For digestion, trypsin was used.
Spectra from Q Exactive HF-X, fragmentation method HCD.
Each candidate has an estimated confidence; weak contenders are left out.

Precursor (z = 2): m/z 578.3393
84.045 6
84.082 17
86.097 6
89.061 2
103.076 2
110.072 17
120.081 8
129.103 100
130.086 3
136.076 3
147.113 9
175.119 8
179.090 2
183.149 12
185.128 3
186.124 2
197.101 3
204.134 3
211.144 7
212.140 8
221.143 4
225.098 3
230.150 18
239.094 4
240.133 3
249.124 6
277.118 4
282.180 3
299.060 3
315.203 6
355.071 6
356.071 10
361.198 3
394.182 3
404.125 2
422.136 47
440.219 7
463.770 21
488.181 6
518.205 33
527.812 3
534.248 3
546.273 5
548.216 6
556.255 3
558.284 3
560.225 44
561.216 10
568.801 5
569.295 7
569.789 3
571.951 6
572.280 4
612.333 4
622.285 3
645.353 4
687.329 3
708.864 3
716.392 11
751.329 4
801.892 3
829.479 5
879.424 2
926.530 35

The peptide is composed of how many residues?
11 residues long.

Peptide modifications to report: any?
The answer is no.

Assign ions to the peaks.
y1 +K: 147.113
y3 +PA: 315.203
y6 +TTQ: 645.353
y7 +A: 716.392
y8 +L: 829.479
y9 +P: 926.530
y9 2+: 463.770
y10 2+ +K: 527.812
b2 +TK: 230.150
y1-H2O: 129.103
y1-NH3: 130.086
b2-H2O: 212.140
internal PLA: 282.180
internal PLATTQ: 612.333
Q-NH3 immonium: 84.045
K-NH3 immonium: 84.082
L/I immonium: 86.097

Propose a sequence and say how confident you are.
TKPLATTQPAK
How sure: confident
Other candidates: none found

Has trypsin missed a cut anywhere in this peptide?
Zero.